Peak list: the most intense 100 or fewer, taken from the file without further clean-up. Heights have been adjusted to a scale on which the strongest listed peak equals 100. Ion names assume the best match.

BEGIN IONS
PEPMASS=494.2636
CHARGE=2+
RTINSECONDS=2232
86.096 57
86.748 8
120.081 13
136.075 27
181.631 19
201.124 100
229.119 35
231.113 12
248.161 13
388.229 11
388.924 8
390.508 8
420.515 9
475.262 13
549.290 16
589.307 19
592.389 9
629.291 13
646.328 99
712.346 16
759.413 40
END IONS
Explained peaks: y4 388.229; y5 +S 475.262; y6 +N 589.307; y7 +G 646.328; y8 +L 759.413; b2 +DL 229.119; a2 201.124; L/I immonium 86.096
Possible identities:
  DLLGNSAAAR [very high, 99%]
PTMs: none
Monoisotopic mass: 986.5145 Da
Precursor error: -1.9 ppm
Explained intensity: 69%
Bonds covered: 5 of 9
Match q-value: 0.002
Neutral mass: 986.513 Da

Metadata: The biological source of the sample is Arabidopsis thaliana. The sample: genotype: DCS2 overexpression (YFP tag); treatment: immunoprecipitation bait DCS2 (YFP tag). The protease used was trypsin. Spectra were acquired by HCD fragmentation; the instrument was Orbitrap Fusion.